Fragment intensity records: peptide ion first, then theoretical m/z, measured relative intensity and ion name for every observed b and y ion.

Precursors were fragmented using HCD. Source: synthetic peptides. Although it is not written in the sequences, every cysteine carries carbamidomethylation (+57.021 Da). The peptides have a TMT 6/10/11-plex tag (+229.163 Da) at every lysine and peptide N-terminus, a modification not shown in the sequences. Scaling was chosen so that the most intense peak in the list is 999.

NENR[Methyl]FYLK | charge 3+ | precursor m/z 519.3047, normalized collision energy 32
245.184 ... 10 [y_2(2+)]
326.715 ... 20 [y_3(2+)]
344.213 ... 180 [b_1]
376.276 ... 619 [y_1]
379.211 ... 310 [b_4(2+)]
400.249 ... 20 [y_4(2+)]
452.746 ... 60 [b_5(2+)]
473.256 ... 669 [b_2]
485.308 ... 30 [y_5(2+)]
489.360 ... 739 [y_2]
534.277 ... 50 [b_6(2+)]
542.329 ... 999 [y_6(2+)]
587.299 ... 160 [b_3]
590.819 ... 70 [b_7(2+)]
606.851 ... 50 [y_7(2+)]
652.423 ... 450 [y_3]
799.492 ... 250 [y_4]

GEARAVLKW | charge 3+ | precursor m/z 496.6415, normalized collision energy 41
205.097 ... 67 [y_1]
287.192 ... 216 [b_1]
322.190 ... 416 [b_4(2+)]
357.708 ... 83 [b_5(2+)]
407.243 ... 216 [b_6(2+)]
416.234 ... 999 [b_2]
487.271 ... 450 [b_3]
501.327 ... 100 [y_6(2+)]
536.845 ... 649 [y_7(2+)]
562.355 ... 916 [y_2]
601.366 ... 233 [y_8(2+)]
675.439 ... 999 [y_3]
774.508 ... 333 [y_4]
845.545 ... 400 [y_5]
926.562 ... 233 [b_7]

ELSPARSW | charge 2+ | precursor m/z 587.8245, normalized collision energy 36
205.097 ... 240 [y_1]
292.129 ... 270 [y_2]
359.213 ... 450 [b_1]
442.264 ... 509 [b_6(2+)]
448.230 ... 50 [y_3]
472.297 ... 330 [b_2]
485.780 ... 220 [b_7(2+)]
559.329 ... 999 [b_3]
616.320 ... 240 [y_5]
703.352 ... 310 [y_6]
727.419 ... 370 [b_5]
816.436 ... 569 [y_7]

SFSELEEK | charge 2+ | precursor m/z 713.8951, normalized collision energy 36
317.202 ... 809 [b_1]
376.276 ... 909 [y_1]
464.271 ... 460 [b_2]
505.318 ... 819 [y_2]
551.303 ... 330 [b_3]
634.361 ... 569 [y_3]
680.345 ... 999 [b_4]
747.445 ... 629 [y_4]
793.429 ... 529 [b_5]
876.488 ... 280 [y_5]
922.472 ... 659 [b_6]
963.520 ... 480 [y_6]
1051.515 ... 430 [b_7]
1110.588 ... 390 [y_7]

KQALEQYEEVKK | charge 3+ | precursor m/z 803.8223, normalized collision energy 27
367.270 ... 160 [y_2(2+)]
376.276 ... 999 [y_1]
393.766 ... 160 [b_3(2+)]
416.805 ... 729 [y_3(2+)]
450.308 ... 300 [b_4(2+)]
481.326 ... 949 [y_4(2+)]
514.829 ... 350 [b_5(2+)]
545.847 ... 270 [y_5(2+)]
578.858 ... 739 [b_6(2+)]
587.428 ... 330 [b_1]
627.379 ... 350 [y_6(2+)]
660.390 ... 380 [b_7(2+)]
691.408 ... 729 [y_7(2+)]
724.911 ... 639 [b_8(2+)]
733.534 ... 470 [y_2]
755.930 ... 210 [y_8(2+)]
789.432 ... 869 [b_9(2+)]
832.602 ... 310 [y_3]
838.967 ... 599 [b_10(2+)]
847.990 ... 210 [y_10(2+)]
912.019 ... 370 [y_11(2+)]
961.645 ... 320 [y_4]
1017.596 ... 679 [b_11(2+)]
1028.651 ... 450 [b_5]
1090.687 ... 929 [y_5]
1253.751 ... 210 [y_6]
1448.815 ... 220 [b_8]

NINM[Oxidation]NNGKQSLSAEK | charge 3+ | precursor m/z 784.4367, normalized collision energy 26
663.387 ... 500 [y_4]
744.903 ... 500 [b_9(2+)]
844.961 ... 999 [b_11(2+)]
948.006 ... 500 [y_13(2+)]
988.517 ... 500 [b_14(2+)]

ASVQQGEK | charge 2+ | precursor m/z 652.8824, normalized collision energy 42
301.207 ... 575 [b_1]
376.276 ... 590 [y_1]
388.239 ... 999 [b_2]
487.308 ... 620 [b_3]
562.340 ... 711 [y_3]
615.366 ... 409 [b_4]
690.398 ... 454 [y_4]
743.425 ... 409 [b_5]
818.457 ... 333 [y_5]
1004.557 ... 318 [y_7]

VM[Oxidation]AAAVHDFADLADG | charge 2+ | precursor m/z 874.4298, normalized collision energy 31
329.239 ... 30 [b_1]
463.260 ... 100 [b_7(2+)]
520.773 ... 450 [b_8(2+)]
547.311 ... 10 [b_3]
594.308 ... 210 [b_9(2+)]
618.348 ... 30 [b_4]
629.826 ... 170 [b_10(2+)]
687.340 ... 999 [b_11(2+)]
689.385 ... 100 [b_5]
743.882 ... 130 [b_12(2+)]
779.400 ... 70 [b_13(2+)]
788.454 ... 160 [b_6]
836.914 ... 80 [b_14(2+)]
925.513 ... 20 [b_7]
960.406 ... 10 [y_9]
1040.540 ... 20 [b_8]

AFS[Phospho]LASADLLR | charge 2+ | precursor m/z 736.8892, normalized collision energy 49
175.119 ... 999 [y_1]
288.203 ... 130 [y_2]
301.207 ... 619 [b_1]
401.287 ... 709 [y_3]
448.276 ... 220 [b_2]
516.314 ... 60 [y_4]
587.351 ... 30 [y_5]
745.420 ... 40 [y_7]
858.504 ... 30 [y_8]

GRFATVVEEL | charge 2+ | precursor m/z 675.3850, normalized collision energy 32
132.102 ... 100 [y_1]
261.145 ... 50 [y_2]
381.727 ... 40 [b_5(2+)]
390.187 ... 30 [y_3]
431.261 ... 170 [b_6(2+)]
443.293 ... 20 [b_2]
480.795 ... 310 [b_7(2+)]
489.255 ... 10 [y_4]
545.316 ... 799 [b_8(2+)]
609.838 ... 999 [b_9(2+)]
762.446 ... 10 [b_5]
861.514 ... 80 [b_6]
960.583 ... 100 [b_7]
1089.625 ... 100 [b_8]
1218.668 ... 20 [b_9]

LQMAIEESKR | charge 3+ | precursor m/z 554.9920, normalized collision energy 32
175.119 ... 430 [y_1]
266.692 ... 40 [y_2(2+)]
310.208 ... 589 [y_3(2+)]
343.254 ... 210 [b_1]
374.729 ... 999 [y_4(2+)]
439.251 ... 50 [y_5(2+)]
471.313 ... 280 [b_2]
495.793 ... 70 [y_6(2+)]
531.311 ... 140 [y_7(2+)]
596.831 ... 160 [y_8(2+)]
602.353 ... 370 [b_3]
619.409 ... 40 [y_3]
660.861 ... 480 [y_9(2+)]
673.390 ... 549 [b_4]
744.928 ... 470 [b_9(2+)]
748.451 ... 30 [y_4]
786.474 ... 250 [b_5]
877.494 ... 70 [y_5]
915.517 ... 360 [b_6]
990.578 ... 40 [y_6]
1044.560 ... 150 [b_7]
1192.656 ... 30 [y_8]

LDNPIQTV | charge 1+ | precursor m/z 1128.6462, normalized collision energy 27
343.254 ... 30 [b_1]
347.193 ... 20 [y_3]
458.281 ... 170 [b_2]
557.329 ... 90 [y_5]
572.324 ... 999 [b_3]
669.377 ... 80 [b_4]
671.372 ... 10 [y_6]
782.461 ... 300 [b_5]
910.520 ... 350 [b_6]
1011.567 ... 190 [b_7]

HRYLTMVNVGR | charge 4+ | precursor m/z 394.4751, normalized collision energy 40
166.108 ... 20 [y_3(2+)]
175.119 ... 767 [y_1]
184.118 ... 10 [b_1(2+)]
229.469 ... 20 [b_3(3+)]
232.140 ... 999 [y_2]
262.169 ... 646 [b_2(2+)]
331.209 ... 575 [y_3]
343.700 ... 414 [b_3(2+)]
367.229 ... 111 [b_1]
400.242 ... 504 [b_4(2+)]
445.252 ... 908 [y_4]
450.766 ... 979 [b_5(2+)]
516.287 ... 313 [b_6(2+)]
523.330 ... 71 [b_2]
544.320 ... 111 [y_5]
565.821 ... 30 [b_7(2+)]
622.842 ... 30 [b_8(2+)]
686.394 ... 30 [b_3]
799.478 ... 40 [b_4]
900.525 ... 111 [b_5]
1031.566 ... 30 [b_6]